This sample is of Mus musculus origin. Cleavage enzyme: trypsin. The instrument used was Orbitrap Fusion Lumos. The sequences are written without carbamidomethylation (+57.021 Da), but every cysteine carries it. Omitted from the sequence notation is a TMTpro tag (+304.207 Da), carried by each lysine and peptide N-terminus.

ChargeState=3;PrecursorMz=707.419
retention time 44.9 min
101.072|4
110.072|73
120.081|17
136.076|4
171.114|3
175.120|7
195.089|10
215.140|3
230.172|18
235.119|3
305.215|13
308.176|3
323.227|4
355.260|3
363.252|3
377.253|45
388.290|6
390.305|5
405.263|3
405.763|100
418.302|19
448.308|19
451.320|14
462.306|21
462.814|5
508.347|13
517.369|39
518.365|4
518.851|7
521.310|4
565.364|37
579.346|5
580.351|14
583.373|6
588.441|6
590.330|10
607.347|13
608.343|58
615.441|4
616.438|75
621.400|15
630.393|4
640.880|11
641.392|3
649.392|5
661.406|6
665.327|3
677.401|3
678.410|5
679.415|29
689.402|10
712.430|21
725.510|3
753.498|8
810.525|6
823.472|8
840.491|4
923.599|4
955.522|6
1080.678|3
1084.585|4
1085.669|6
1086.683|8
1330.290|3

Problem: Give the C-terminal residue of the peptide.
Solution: K (lysine).

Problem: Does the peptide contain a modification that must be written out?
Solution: No modification to report.

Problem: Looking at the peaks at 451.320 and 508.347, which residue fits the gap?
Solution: The gap comes to 57.027. The residue that fits is glycine (G), residue mass 57.021.

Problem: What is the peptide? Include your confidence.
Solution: LVVHGLLEDQFGGK [very strong]

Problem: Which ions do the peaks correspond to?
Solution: Imm-Q (101.072), Imm-H (110.072), Imm-F (120.081), int. GL (171.114), int. HG (195.089), cleaved tag (305.215), b4++ (377.253), a1 (390.305), b5++ (405.763), b1 (418.302), y1 (451.320), b6++ (462.306), y2 (508.347), b2 (517.369), b7++ (518.851), y3 (565.364), b8++ (583.373), a3 (588.441), y8-H2O++ (590.330), b3 (616.438), b9++ (640.880), y4 (712.430), b4 (753.498), b5 (810.525), y5-NH3 (823.472), y5 (840.491), b6 (923.599), y6 (955.522)

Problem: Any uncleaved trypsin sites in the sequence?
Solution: No.

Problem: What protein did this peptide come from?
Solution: HECT-type E3 ubiquitin transferase (Herc1, E9PZP8), residues 2597 to 2610.